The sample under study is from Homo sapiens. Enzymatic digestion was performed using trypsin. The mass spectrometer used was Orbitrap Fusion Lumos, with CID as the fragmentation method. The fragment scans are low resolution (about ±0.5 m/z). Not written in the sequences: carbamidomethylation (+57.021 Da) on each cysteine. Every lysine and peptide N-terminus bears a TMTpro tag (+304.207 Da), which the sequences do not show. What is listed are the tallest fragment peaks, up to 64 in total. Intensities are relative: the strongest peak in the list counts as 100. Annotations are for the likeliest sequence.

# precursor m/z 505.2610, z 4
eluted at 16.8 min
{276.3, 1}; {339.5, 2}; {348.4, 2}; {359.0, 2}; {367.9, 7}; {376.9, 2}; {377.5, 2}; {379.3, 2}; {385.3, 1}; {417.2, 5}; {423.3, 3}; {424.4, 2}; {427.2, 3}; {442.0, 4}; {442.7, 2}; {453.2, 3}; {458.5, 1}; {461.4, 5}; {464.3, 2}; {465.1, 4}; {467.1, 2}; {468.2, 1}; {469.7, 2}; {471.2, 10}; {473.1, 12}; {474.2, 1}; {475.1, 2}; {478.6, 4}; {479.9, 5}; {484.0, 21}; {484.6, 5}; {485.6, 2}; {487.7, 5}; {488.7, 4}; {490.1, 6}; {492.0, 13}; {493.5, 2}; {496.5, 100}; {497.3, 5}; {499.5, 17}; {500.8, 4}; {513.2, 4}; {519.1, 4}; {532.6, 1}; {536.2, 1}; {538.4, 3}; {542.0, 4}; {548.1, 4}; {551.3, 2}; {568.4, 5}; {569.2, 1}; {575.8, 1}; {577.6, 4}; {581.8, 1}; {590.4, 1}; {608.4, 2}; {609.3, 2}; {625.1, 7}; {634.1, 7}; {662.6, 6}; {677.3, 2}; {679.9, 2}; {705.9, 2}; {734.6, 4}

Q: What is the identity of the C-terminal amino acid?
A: Residue: arginine (R).

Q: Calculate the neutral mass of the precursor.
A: Neutral mass = 4 × (m/z − 1.00728) = 2017.015 Da.

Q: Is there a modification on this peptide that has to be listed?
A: No.

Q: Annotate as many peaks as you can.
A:
| m/z | ion |
|---|---|
| 551.3 | y5 |
| 484.0 | y10²⁺ |
| 471.2 | b11³⁺ |

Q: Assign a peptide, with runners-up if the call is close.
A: HADHSSLTLGSGSSTTR
P(correct): 0.99
Alternative assignments: none in contention

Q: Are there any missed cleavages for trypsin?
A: Missed cleavages: none.

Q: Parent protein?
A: E3 ubiquitin-protein ligase HUWE1 (HUWE1, Q7Z6Z7), residues 2522 to 2538.

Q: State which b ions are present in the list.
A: b11.

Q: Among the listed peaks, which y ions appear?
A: y5 and y10.